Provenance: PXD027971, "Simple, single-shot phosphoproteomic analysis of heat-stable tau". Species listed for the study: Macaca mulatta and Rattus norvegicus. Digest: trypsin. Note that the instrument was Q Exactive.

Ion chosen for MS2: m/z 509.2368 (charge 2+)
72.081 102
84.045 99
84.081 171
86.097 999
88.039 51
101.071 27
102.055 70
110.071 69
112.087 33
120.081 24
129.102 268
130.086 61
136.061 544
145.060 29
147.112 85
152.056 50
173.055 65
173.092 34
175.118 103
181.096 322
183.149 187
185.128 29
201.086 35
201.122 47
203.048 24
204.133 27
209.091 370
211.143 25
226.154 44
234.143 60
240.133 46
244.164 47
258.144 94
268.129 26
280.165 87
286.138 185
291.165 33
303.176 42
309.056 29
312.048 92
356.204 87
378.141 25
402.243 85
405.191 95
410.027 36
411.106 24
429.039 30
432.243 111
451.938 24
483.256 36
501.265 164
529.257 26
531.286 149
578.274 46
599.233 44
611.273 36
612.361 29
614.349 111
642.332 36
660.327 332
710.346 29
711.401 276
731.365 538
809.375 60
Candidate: [Gln->pyro-Glu]-QPPIS[Phospho]PTSK
Confidence: secure, 99%
Modifications: cyclisation to pyroglutamate on the N-terminus and phosphorylation on S5
Theoretical neutral mass: 1016.4580 Da
Precursor error: +1.0 ppm
Share of listed intensity explained: 50%
Backbone bonds with an ion: 4 of 8
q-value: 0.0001
Observed mass: 1016.459 Da
Ion assignments:
72.081 102 ?
84.045 99 a1+
84.081 171 Imm-K-NH3
86.097 999 Imm-L/I
88.039 51 ?
101.071 27 Imm-Q
102.055 70 ?
110.071 69 ?
112.087 33 ?
120.081 24 ?
129.102 268 y1-H2O+
130.086 61 y1-NH3+
136.061 544 ?
145.060 29 ?
147.112 85 y1+
152.056 50 ?
173.055 65 ?
173.092 34 ?
175.118 103 ?
181.096 322 a2+
183.149 187 internal PI-CO
185.128 29 ?
201.086 35 ?
201.122 47 ?
203.048 24 ?
204.133 27 ?
209.091 370 b2+
211.143 25 internal PI
226.154 44 ?
234.143 60 y2+
240.133 46 ?
244.164 47 ?
258.144 94 ?
268.129 26 ?
280.165 87 ?
286.138 185 ?
291.165 33 ?
303.176 42 ?
309.056 29 ?
312.048 92 ?
356.204 87 y7-H3PO4++
378.141 25 internal PIS[Phospho]
402.243 85 ?
405.191 95 y7++
410.027 36 ?
411.106 24 ?
429.039 30 ?
432.243 111 y4+
451.938 24 ?
483.256 36 ?
501.265 164 y5-H3PO4+
529.257 26 ?
531.286 149 ?
578.274 46 ?
599.233 44 ?
611.273 36 ?
612.361 29 ?
614.349 111 y6-H3PO4+
642.332 36 ?
660.327 332 ?
710.346 29 ?
711.401 276 y7-H3PO4+
731.365 538 ?
809.375 60 y7+
Likely interfering peptide: DGLAEEVQR (2+), giving b2+ 173.055, y1+ 175.118, b3+ 286.138, y2+ 303.176, y3+ 402.243, y4+ 531.286, y5+ 660.327, y6+ 731.365